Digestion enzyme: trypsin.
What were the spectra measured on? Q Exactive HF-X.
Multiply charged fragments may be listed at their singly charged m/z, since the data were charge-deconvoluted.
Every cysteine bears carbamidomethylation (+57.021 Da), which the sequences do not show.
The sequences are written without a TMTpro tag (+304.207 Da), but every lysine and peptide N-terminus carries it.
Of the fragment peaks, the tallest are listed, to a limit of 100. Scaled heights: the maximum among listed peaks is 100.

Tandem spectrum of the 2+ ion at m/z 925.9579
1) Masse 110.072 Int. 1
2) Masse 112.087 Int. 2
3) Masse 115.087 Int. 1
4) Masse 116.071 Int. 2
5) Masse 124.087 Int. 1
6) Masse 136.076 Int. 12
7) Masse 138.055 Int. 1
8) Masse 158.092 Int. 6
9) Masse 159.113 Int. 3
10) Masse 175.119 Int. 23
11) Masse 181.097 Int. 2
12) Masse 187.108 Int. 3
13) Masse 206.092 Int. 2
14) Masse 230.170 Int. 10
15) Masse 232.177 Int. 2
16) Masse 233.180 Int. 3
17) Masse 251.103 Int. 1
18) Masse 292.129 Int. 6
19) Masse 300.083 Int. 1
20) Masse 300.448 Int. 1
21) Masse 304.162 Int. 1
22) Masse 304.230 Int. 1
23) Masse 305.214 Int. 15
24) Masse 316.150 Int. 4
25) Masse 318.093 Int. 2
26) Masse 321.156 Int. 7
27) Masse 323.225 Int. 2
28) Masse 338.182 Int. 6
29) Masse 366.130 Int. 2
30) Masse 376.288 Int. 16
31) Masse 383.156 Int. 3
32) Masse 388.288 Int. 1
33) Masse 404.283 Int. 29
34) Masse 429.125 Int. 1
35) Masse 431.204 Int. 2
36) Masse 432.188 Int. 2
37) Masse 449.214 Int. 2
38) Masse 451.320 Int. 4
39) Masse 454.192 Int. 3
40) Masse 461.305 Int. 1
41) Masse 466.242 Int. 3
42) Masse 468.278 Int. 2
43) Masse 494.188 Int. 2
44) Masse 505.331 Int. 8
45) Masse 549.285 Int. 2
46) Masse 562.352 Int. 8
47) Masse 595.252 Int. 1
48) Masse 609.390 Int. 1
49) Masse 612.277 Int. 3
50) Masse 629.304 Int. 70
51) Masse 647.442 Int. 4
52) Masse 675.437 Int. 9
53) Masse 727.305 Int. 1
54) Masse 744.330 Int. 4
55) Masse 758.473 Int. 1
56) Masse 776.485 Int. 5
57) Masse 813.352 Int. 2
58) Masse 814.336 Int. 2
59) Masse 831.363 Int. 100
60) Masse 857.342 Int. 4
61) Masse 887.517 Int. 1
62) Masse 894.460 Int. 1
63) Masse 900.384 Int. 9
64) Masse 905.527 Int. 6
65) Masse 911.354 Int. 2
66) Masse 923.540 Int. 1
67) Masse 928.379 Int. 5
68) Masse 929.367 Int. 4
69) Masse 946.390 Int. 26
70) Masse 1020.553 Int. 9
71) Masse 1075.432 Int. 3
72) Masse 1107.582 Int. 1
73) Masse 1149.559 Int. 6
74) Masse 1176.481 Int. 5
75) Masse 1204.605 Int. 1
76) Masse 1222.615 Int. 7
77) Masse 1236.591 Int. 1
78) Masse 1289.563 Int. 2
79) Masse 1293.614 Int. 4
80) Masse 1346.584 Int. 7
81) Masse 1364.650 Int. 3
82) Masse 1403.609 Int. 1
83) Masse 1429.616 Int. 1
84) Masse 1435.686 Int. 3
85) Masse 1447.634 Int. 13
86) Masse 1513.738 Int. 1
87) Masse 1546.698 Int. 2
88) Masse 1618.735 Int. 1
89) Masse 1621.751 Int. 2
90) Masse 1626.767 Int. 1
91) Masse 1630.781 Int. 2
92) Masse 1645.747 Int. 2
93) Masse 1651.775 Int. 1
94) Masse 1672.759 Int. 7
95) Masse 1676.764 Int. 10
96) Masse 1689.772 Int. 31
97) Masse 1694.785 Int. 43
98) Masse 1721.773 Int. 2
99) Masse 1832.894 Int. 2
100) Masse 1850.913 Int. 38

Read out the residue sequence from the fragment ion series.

A neutral mass of 1849.901 Da follows from the precursor at m/z 925.9579 with charge 2+.

y ions in order from the C-terminus, measured from water plus a proton (19.018):
y1 175.119: +156.101 = R
y2 338.182: +163.063 = Y
y3 466.242: +128.060 = Q
y4 629.304: +163.062 = Y
y5 744.330: +115.026 = D
y6 831.363: +87.033 = S
y7 946.390: +115.027 = a gap consistent with D
y8 1075.432: +129.042 = E
y9 1176.481: +101.049 = T
y10 1289.563: +113.082 = L/I
y11 1346.584: +57.021 = G
y12 1447.634: +101.050 = T
From the final y ion to the whole peptide (MH+): 403.27 = V with the terminal +304.21

b series from the N-terminal end, starting value H+ (1.007):
b1 404.283: +403.276 = V with the terminal +304.21
b2 505.331: +101.048 = T
b3 562.352: +57.021 = G
b4 675.437: +113.085 = L/I
b5 776.485: +101.048 = T
b6 905.527: +129.042 = E
b7 1020.553: +115.026 = a gap consistent with D
b8 1107.582: +87.029 = S
b9 1222.615: +115.033 = D
b11 1513.738: +291.123 = perhaps Q + Y (order unknown)
MH+ - H2O - last b ion: 319.16 = perhaps R + Y (order unknown)

Together the steps give VTGLTE[115.026]SDYQYR, with each open stretch written as its mass. Each L may be isoleucine.

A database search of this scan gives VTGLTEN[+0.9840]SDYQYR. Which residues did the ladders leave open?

- N[+0.9840]: calculated 115.027, observed 115.026
Total: 1849.902 Da calculated, 1849.901 Da from the precursor.

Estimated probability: 0.99
Interpreted peaks:
m/z 831.36: y6
m/z 629.30: y4
m/z 1850.91: parent
m/z 404.28: b1
m/z 946.39: y7
m/z 175.12: y1
m/z 376.29: a1
m/z 305.21: cleaved tag
m/z 1447.63: y12
m/z 136.08: Imm-Y
m/z 675.44: b4
m/z 1020.55: b7
m/z 505.33: b2
m/z 562.35: b3
m/z 321.16: y2-NH3
m/z 1346.58: y11
m/z 1222.62: b9
m/z 158.09: y1-NH3
m/z 905.53: b6
m/z 338.18: y2
m/z 292.13: int(YQ)
m/z 928.38: y7-H2O
m/z 776.49: b5
m/z 1176.48: y9
m/z 929.37: y7-NH3
m/z 647.44: a4
m/z 744.33: y5
m/z 466.24: y3
m/z 612.28: y4-NH3
m/z 1075.43: y8
m/z 112.09: Imm-R-NH3
m/z 813.35: y6-H2O
m/z 318.09: int(N[+0.9840]SD)
m/z 1289.56: y10
m/z 449.21: y3-NH3
m/z 494.19: int(SDYQ)
m/z 814.34: y6-NH3
m/z 366.13: int(SDY)
m/z 727.31: y5-NH3
m/z 1429.62: y12-H2O
m/z 887.52: b6-H2O
m/z 1107.58: b8
m/z 758.47: b5-H2O
m/z 1513.74: b11
m/z 1204.61: b9-H2O
m/z 300.08: int(N[+0.9840]SD-H2O)